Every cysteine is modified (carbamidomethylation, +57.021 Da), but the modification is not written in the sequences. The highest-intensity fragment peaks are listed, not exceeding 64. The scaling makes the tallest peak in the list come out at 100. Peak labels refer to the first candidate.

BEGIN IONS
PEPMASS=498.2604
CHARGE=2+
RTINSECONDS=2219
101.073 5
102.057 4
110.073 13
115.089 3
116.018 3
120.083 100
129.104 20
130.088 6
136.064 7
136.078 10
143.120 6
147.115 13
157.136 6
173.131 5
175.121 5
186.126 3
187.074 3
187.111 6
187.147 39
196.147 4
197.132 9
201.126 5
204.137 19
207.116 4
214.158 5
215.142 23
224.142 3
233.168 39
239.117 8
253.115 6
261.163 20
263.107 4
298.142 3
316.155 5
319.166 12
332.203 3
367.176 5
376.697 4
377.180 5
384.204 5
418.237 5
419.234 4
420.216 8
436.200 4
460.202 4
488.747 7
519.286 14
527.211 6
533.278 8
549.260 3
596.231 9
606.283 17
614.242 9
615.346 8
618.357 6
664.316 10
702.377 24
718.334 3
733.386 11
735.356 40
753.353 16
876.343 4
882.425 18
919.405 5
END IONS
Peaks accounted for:
147.115 y1
419.234 y4
533.278 y5
664.316 y6
882.425 y8
261.163 b2
332.203 b3
735.356 b7
129.104 y1-H2O
130.088 y1-NH3
718.334 b7-NH3
233.168 a2
120.083 immonium F
Interpretation: IFAMNGTNK
Certainty: 99%
Modifications: none
Monoisotopic mass: 994.4906 Da
Intensity explained: 41%
Observed mass: 994.506 Da
Order taken from the database: G6-T7

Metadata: Proteins were subjected to digestion with trypsin. The spectra come from Q Exactive HF-X, and fragmentation was by HCD.